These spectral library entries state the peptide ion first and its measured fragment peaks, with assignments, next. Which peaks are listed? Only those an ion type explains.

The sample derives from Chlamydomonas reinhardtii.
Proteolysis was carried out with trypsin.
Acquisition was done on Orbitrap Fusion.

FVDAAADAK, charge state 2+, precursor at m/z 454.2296
120.081	81	immonium F
129.102	9	y1-H2O
130.086	7	y1-NH3
147.113	12	y1
218.150	27	y2
219.149	100	a2
247.144	15	b2
258.108	24	int DAA
329.145	7	int DAAA
333.176	17	y3
362.171	10	b3
404.214	17	y4
475.250	9	y5
546.287	15	y6
661.315	100	y7
760.385	8	y8
Estimated confidence: very strong, 99%